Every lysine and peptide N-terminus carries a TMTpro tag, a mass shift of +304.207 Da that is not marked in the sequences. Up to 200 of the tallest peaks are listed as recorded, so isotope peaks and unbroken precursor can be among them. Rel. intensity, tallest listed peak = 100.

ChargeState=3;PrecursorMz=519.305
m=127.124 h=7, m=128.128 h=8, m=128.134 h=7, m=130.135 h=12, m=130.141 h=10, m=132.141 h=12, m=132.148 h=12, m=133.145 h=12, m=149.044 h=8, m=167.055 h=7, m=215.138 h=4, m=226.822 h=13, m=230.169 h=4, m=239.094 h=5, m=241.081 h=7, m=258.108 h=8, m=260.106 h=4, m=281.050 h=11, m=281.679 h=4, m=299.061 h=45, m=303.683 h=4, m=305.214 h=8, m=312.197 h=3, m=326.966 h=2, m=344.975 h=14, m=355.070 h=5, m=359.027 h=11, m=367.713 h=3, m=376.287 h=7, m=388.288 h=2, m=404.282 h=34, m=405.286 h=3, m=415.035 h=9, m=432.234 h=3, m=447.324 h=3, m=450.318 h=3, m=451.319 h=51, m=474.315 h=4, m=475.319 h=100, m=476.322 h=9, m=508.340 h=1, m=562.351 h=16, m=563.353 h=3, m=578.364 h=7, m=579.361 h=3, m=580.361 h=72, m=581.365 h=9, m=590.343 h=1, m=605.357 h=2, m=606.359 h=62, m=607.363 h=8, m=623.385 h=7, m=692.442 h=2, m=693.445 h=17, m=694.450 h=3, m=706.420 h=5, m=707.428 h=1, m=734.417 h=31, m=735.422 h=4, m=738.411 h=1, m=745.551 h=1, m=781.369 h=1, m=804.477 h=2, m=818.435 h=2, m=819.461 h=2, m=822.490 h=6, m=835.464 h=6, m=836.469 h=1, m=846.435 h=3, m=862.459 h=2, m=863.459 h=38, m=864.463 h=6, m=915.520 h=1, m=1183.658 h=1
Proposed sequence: VAMQEIEK (confidence 99%)
PTMs: only the fixed ones
Theoretical neutral mass: 1554.8937 Da
Intensity explained: 76%
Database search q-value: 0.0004
Peak labels: 127.124 reporter, 128.128 reporter, 128.134 reporter, 130.135 reporter, 130.141 reporter, 132.141 reporter, 132.148 reporter, 133.145 reporter, 258.108 internal QE, 260.106 internal MQ, 281.679 y2-18(2+), 305.214 cleaved tag, 376.287 a1, 404.282 b1, 405.286 b1 isotope, 447.324 a2, 451.319 y1, 475.319 b2, 476.322 b2 isotope, 562.351 y2-18, 563.353 y2-18 isotope, 578.364 a3, 580.361 y2, 581.365 y2 isotope, 606.359 b3, 607.363 b3 isotope, 693.445 y3, 694.450 y3 isotope, 706.420 a4, 707.428 a4 isotope, 734.417 b4, 735.422 b4 isotope, 804.477 y4-18, 822.490 y4, 835.464 a5, 836.469 a5 isotope, 846.435 b5-17, 863.459 b5, 864.463 b5 isotope

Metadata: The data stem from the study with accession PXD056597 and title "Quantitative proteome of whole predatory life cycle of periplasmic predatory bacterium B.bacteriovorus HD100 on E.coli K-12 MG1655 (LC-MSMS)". The sample was sourced from Bdellovibrio bacteriovorus HD100. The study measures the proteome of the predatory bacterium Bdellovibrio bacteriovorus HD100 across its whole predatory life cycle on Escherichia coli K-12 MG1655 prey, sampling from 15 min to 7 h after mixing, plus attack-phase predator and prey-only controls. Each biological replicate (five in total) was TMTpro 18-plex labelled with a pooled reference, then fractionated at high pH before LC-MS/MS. The sample: strain: HD100 and K-12 MG1655; material: cell pellet; genotype: wild type; medium: Ca/HEPES buffer. The peptides come from proteins digested with trypsin. Measured on Orbitrap Fusion Lumos.